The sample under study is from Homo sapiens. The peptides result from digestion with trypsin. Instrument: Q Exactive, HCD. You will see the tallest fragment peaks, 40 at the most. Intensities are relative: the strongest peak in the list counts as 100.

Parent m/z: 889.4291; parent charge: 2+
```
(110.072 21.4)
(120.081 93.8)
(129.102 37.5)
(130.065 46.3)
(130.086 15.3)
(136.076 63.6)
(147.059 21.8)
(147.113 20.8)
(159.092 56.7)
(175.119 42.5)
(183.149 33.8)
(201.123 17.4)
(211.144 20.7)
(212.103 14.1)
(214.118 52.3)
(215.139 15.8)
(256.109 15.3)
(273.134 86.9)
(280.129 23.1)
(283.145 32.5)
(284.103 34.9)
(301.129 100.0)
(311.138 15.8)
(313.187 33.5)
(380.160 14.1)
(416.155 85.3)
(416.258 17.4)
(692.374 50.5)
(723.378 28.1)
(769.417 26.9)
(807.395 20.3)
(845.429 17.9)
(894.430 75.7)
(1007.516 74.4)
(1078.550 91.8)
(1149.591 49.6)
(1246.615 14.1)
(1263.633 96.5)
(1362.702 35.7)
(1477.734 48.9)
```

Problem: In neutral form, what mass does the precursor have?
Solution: 1776.844 Da, obtained as 2 × (m/z − 1.00728).

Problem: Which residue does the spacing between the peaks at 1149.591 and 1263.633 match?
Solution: The difference is 114.042, which corresponds to asparagine (N), residue mass 114.043.

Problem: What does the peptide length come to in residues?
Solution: Its length is 15 residues.

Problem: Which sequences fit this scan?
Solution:
* NWDVNAALSDFEQLR - almost certain, 99%

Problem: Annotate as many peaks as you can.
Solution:
175.119 y1
416.258 y3
692.374 y5
807.395 y6
894.430 y7
1007.516 y8
1078.550 y9
1149.591 y10
1263.633 y11
1362.702 y12
1477.734 y13
301.129 b2
416.155 b3
1246.615 y11-17
284.103 b2-17
273.134 a2
201.123 int. LS
214.118 int. VN
120.081 Imm-F
159.092 Imm-W

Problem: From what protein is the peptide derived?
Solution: OTU domain-containing protein 7B (OTUD7B, Q6GQQ9), residues 31 to 45.

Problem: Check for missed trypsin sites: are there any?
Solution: Missed sites: 0.

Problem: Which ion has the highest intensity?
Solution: m/z 301.129, ion b2, the first 2 residues (NW), charge 1+.

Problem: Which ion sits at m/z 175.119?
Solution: m/z 175.119 is labelled y1, which refers to the last residue (R), charge 1+.